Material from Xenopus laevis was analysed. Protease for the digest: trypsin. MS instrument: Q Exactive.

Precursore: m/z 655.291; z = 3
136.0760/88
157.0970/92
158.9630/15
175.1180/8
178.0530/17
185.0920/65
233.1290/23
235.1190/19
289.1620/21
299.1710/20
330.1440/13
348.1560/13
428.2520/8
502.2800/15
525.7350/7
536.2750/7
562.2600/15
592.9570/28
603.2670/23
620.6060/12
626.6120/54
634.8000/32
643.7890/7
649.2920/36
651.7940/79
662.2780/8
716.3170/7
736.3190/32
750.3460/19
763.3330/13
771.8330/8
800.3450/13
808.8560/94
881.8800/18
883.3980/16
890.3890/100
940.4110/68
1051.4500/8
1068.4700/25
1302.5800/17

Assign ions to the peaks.
136.08 [imm Y], 157.10 [a_2], 175.12 [y_1], 185.09 [b_2], 235.12 [int PH], 289.16 [y_2], 330.14 [b_3-H2O], 348.16 [b_3], 525.74 [y_10-H2O++], 562.26 [y_5], 603.27 [y_11++], 649.29 [y_6], 651.79 [y_12++], 662.28 [b_6], 716.32 [y_13++], 736.32 [y_7], 771.83 [y_14-NH3++], 800.35 [y_15-NH3++], 808.86 [y_15++], 881.88 [y_16-NH3++], 883.40 [y_8], 890.39 [y_16++], 940.41 [y_9], 1051.45 [y_10-NH3], 1068.47 [y_10], 1302.58 [y_12]

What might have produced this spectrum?
- SPYGQEPHQGFSSSGENR: 99%